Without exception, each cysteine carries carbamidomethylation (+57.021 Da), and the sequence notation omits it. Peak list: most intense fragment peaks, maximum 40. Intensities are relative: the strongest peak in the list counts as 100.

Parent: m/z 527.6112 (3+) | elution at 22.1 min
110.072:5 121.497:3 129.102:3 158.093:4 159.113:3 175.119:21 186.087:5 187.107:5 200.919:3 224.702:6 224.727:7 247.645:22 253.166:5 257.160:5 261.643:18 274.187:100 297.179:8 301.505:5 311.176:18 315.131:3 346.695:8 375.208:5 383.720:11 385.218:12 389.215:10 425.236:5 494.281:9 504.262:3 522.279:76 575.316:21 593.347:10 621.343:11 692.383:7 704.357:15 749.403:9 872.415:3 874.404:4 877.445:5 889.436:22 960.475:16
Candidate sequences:
* LRDHVAGQESVDVR, near certain, 99%
Modifications: none; Elemental formula: C65H109N23O23; Calculated mass: 1579.8067 Da; Precursor mass error: +3.2 ppm; Bond coverage: 10 of 13; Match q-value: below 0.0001; Precursor neutral mass: 1579.812 Da; Stretches of unproven order: L1-D3, S10-V11
Fragment matches: 110.072 immonium H, 158.093 y1-NH3, 159.113 internal-SV-CO, 175.119 y1, 186.087 internal-GQ, 187.107 internal-SV, 253.166 b2-NH3, 257.160 y2-NH3, 261.643 b4 2+, 274.187 y2, 311.176 b5 2+, 315.131 internal-GQE, 346.695 b6 2+, 375.208 b7 2+, 385.218 b3, 389.215 y3, 494.281 a4, 504.262 b4-H2O, 522.279 b4, 575.316 y5, 621.343 b5, 692.383 b6, 704.357 y6, 749.403 b7, 872.415 y8-NH3, 889.436 y8, 960.475 y9

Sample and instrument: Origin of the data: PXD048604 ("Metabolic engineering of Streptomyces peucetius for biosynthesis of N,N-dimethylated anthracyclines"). The sample analysed here came from Streptomyces peucetius subsp. caesius. Cleaved with trypsin. Acquired on Q Exactive HF with HCD.